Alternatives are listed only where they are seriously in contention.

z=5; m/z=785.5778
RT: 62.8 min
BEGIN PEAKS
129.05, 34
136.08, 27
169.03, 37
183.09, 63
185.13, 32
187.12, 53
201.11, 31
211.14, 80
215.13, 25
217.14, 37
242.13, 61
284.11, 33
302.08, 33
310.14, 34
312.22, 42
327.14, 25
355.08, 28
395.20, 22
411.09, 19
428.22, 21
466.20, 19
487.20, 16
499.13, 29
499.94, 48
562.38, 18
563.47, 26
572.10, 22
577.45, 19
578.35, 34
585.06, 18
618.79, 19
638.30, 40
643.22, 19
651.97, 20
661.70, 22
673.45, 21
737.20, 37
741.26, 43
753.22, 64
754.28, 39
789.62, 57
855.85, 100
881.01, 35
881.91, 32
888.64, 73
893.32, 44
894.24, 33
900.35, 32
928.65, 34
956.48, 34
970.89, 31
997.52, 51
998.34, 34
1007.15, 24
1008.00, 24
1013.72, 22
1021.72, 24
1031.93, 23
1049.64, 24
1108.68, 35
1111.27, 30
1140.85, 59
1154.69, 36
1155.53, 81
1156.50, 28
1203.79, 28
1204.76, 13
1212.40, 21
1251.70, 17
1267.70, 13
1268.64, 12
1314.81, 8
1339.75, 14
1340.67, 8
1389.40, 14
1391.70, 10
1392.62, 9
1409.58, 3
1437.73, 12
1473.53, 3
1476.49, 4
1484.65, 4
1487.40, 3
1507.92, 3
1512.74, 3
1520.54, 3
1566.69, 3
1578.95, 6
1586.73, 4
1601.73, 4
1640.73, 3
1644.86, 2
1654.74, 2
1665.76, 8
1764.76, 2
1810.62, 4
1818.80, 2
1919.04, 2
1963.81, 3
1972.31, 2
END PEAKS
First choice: ASTIMPSSSFHVNPTSSEDLRKIPDNNPFDATAGYR with an M+1 precursor, 0.25; else ASTIMPSSSFHVN(+0.98)PTSSEDLRKIPDNNPFDATAGYR, 0.10; else another sequence or form, 0.65
Annotated peaks for the leading candidate: 136.08 Imm-Y; 242.13 b3-18; 284.11 y5^2; 355.08 b4-18; 395.20 y3; 466.20 y4; 499.13 y9^2; 638.30 y6; 753.22 y7; 754.28 y7+i; 789.62 y21^3; 900.35 y8; 997.52 y9; 998.34 y9+i; 1031.93 y18^2; 1111.27 y10; 1140.85 y31^3; 1339.75 y24^2; 1389.40 y25^2; 1437.73 y13; 1644.86 b16

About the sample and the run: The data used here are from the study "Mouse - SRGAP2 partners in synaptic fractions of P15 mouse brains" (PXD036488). Sampled organism(s): Mus musculus. Recorded for this sample: strain: Swiss; material: brain synaptic membrane fraction; time: postnatal day 15; extract: co-immunoprecipitation, on-bead tryptic digest. The protease used was trypsin. Spectra were acquired by HCD fragmentation; the instrument was Orbitrap Fusion. The fragment scans are low resolution (about ±0.5 m/z).